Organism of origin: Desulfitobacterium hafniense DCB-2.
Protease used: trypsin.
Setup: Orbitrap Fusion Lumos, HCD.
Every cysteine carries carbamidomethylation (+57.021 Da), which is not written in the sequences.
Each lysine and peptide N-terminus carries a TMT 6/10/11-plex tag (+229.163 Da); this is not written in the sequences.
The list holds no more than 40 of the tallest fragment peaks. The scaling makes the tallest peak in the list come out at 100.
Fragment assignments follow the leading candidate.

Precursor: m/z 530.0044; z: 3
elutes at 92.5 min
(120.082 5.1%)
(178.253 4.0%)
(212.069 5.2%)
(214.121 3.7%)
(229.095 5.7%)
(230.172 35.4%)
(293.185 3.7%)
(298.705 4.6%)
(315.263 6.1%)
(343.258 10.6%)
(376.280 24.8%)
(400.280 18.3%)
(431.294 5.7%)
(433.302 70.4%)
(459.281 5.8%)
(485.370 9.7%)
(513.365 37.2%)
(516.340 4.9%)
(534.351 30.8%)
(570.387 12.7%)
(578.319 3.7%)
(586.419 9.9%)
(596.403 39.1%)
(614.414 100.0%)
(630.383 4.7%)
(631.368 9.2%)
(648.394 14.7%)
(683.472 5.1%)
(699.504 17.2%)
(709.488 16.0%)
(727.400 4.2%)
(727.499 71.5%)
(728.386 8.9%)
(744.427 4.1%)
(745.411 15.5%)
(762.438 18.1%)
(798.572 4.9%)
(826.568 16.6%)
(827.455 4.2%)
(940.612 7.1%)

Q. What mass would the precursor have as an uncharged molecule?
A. Using (m/z − 1.00728) × 3, the mass is 1586.991 Da.

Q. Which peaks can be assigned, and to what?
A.
376.280  y1 +K
433.302  y2 +G
534.351  y3 +T
648.394  y4 +N
762.438  y5 +N
343.258  b1 +I
400.280  b2 +G
513.365  b3 +L
614.414  b4 +T
727.499  b5 +L
826.568  b6 +V
940.612  b7 +N
516.340  y3-H2O
630.383  y4-H2O
631.368  y4-NH3
744.427  y5-H2O
745.411  y5-NH3
596.403  b4-H2O
709.488  b5-H2O
315.263  a1
485.370  a3
586.419  a4
699.504  a5
798.572  a6
214.121  VN internal
229.095  NN internal
230.172  whole tag

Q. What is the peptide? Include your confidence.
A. IGLTLVNNTGK
Probability correct: 0.99

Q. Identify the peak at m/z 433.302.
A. That peak, m/z 433.302, is y2: the last 2 residues (GK), charge 1+.

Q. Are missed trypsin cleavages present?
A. No, none.

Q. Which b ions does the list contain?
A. b1, b2, b3, b4, b5, b6 and b7.

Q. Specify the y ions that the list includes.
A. y1, y2, y3, y4 and y5.